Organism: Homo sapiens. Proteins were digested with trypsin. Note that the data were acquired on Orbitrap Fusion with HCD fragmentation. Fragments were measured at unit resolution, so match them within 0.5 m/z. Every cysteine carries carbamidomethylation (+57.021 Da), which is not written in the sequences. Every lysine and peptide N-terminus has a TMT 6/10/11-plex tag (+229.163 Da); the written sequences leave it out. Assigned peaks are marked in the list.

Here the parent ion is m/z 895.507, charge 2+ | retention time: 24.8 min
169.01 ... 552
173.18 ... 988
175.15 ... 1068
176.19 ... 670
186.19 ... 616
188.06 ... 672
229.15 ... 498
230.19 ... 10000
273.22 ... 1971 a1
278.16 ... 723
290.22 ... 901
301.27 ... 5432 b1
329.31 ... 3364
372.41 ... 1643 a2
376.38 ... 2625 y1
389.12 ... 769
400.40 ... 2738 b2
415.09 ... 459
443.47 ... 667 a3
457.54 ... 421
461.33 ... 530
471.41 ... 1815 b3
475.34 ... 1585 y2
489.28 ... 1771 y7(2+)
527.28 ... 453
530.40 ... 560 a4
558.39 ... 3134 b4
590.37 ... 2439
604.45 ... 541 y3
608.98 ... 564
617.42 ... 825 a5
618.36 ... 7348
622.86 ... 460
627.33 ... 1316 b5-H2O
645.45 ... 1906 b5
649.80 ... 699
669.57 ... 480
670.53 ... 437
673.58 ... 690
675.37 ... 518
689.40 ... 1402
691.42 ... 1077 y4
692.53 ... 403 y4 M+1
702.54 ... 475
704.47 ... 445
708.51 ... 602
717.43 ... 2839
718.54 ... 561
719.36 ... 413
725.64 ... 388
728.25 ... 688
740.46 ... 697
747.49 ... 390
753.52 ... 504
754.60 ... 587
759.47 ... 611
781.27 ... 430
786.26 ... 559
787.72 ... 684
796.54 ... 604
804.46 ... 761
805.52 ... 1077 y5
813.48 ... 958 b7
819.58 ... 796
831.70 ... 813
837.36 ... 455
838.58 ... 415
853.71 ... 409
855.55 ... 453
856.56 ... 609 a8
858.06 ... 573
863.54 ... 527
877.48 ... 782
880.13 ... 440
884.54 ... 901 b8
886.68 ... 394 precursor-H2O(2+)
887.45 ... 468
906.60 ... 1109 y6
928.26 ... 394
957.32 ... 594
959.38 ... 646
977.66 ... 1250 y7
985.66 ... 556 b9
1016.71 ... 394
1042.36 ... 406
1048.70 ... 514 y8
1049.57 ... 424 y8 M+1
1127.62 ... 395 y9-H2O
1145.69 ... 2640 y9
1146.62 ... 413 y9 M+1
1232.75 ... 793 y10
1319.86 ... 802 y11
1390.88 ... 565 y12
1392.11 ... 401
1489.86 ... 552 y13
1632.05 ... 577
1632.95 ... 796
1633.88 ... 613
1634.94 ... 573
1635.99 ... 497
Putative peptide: AVASSPAATNSEVK (0.99)
Molecular formula: C71[13C]8H134N18[15N]2O26; Bond coverage: 13 of 13; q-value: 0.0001; Taxon: Homo sapiens; Neutral mass: 1788.999 Da; Order not fixed by the main ion series: none